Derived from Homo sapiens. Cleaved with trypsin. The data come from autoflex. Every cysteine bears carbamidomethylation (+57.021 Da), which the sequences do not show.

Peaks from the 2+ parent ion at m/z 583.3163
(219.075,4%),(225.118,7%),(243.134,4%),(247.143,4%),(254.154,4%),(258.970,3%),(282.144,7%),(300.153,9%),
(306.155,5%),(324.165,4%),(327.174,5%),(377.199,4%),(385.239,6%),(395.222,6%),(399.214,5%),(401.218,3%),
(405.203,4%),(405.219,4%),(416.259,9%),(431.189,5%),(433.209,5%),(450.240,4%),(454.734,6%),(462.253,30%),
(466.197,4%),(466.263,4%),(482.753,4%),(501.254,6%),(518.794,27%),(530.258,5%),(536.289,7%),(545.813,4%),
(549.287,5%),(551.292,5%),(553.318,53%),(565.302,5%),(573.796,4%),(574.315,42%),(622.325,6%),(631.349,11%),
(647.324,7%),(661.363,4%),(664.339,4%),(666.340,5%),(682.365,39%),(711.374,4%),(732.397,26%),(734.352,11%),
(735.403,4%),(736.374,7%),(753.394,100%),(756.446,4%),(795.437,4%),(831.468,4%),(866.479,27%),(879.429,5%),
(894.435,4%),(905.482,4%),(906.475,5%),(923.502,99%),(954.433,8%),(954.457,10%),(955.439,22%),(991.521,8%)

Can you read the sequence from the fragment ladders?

The 2+ precursor at m/z 583.3163 corresponds to a neutral mass of 1164.618 Da.

y series, read from the C-terminus, starting from water plus a proton (19.018):
y(n) 416.259: +397.241 = unidentified residues
y(n) 553.318: +137.059 = H
y(n) 682.365: +129.047 = E
y(n) 753.394: +71.029 = A
y(n) 866.479: +113.085 = L/I
y(n) 923.502: +57.023 = G
Delta mass, final y ion to intact peptide (MH+): 242.12 = a gap that fits E + L/I, or K + N (order open)

b series, N-terminal residue first, counted from a proton (1.007):
b2 243.134: +242.127 = a gap that fits E + L/I, or K + N (order open)
b3 300.153: +57.019 = G
b(n) 991.521: +691.368 = unidentified residues
Step from the last b ion to MH+ less water: 156.09 = R

b 991.521 plus y 416.259 differs from the neutral mass plus two protons by 241.15 = a gap that fits L/I + Q (order open)

That gives [gap 242.127]GLAEH[gap 241.15]R; these steps do not settle the rest. Read L as L or I.

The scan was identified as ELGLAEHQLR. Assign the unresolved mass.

- EL: calculated 242.127, observed 242.127
- QL: calculated 241.143, observed 241.15
Whole peptide: calculated 1164.625 Da, measured 1164.618.

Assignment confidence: 99%
Fragment assignments: 416.259 is y3, 553.318 is y4, 682.365 is y5, 753.394 is y6, 377.199 is y6^2+, 866.479 is y7, 923.502 is y8, 462.253 is y8^2+, 518.794 is y9^2+, 243.134 is b2, 300.153 is b3, 991.521 is b9, 536.289 is y4-NH3, 664.339 is y5-H2O, 736.374 is y6-NH3, 905.482 is y8-H2O, 906.475 is y8-NH3, 225.118 is b2-H2O, 282.144 is b3-H2O, 395.222 is b4-H2O, 466.263 is b5-H2O, 574.315 is precursor-H2O^2+